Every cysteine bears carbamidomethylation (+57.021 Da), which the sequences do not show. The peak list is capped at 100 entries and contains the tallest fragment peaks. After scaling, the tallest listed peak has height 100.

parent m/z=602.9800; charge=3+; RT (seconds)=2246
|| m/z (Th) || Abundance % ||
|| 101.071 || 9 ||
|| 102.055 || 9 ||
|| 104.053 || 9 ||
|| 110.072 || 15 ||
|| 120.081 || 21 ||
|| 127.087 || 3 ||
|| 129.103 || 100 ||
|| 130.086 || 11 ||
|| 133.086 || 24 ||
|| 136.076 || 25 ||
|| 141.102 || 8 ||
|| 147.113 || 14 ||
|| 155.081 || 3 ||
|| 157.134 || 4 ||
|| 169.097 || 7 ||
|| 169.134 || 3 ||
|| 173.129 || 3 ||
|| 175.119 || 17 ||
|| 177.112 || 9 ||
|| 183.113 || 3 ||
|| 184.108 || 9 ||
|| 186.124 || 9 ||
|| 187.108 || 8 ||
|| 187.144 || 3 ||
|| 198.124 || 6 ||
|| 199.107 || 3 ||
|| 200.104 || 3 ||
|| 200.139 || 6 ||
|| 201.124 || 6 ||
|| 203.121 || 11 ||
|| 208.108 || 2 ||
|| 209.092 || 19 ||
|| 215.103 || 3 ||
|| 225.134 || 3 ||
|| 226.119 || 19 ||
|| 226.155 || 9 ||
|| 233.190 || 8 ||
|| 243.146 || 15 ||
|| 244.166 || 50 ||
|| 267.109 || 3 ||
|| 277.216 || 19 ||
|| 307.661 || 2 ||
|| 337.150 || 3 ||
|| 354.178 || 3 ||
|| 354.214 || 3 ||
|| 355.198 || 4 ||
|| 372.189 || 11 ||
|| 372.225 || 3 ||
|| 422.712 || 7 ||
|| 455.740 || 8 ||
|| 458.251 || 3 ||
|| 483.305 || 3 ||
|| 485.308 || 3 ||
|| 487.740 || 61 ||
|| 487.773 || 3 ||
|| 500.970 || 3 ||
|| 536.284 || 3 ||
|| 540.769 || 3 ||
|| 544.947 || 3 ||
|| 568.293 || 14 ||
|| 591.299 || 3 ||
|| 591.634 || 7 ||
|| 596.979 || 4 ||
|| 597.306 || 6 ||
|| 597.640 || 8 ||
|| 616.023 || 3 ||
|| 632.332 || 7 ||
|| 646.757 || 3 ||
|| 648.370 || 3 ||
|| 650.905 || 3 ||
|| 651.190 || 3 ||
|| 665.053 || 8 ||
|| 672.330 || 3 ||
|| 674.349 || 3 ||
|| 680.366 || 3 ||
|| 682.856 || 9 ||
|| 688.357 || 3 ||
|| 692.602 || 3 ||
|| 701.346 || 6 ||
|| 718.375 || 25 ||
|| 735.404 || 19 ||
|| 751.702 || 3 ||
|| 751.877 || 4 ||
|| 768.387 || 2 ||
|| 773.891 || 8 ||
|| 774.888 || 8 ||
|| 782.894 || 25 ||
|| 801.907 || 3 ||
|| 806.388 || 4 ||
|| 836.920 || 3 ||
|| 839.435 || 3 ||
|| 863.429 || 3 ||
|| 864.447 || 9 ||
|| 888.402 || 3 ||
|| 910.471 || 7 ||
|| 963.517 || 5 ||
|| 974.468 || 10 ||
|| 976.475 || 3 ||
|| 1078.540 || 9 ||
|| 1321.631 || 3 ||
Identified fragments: {"y1": 147.113, "y2": 244.166, "y3": 372.225, "y4": 485.308, "y5": 648.370, "y6": 735.404, "y7": 864.447, "y8": 963.517, "y9": 1078.540, "y11++": 632.332, "y12++": 682.856, "y13++": 718.375, "y14++": 782.894, "b2": 243.146, "b3": 372.189, "b8++": 422.712, "y1-H2O": 129.103, "y1-NH3": 130.086, "y2-H2O": 226.155, "y3-H2O": 354.214, "y3-NH3": 355.198, "y12-NH3++": 674.349, "y14-H2O++": 773.891, "b2-H2O": 225.134, "b2-NH3": 226.119, "b3-H2O": 354.178, "prec-H2O+++": 596.979, "prec-NH3+++": 597.306, "immonium Q": 101.071, "immonium E": 102.055, "immonium Y": 136.076, "prec-NH3+++ isotope": 597.640}
Possible identities:
1. NKEATGKDVESYLQPK (confidence 0.99)
Molecular formula: C78H127N21O28
Calculated mass: 1805.9159 Da
Precursor error: +1.2 ppm
Explained intensity: 48%
Cleavages seen: 13 of 15
From protein: PIN2/TERF1-interacting telomerase inhibitor 1 (PINX1, Q96BK5)

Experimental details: organism=Homo sapiens. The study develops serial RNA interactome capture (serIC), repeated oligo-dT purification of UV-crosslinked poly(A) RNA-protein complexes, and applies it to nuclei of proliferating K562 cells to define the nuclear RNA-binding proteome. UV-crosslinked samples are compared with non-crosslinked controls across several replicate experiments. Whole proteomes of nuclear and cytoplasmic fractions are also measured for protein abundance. Experimental condition: strain: K562; material: nuclear fraction; extract: total protein; method: nanoLC-MS/MS Q Exactive Plus, data-dependent; fraction: unfractionated. Cleavage enzyme: trypsin. MS/MS fragmentation: HCD.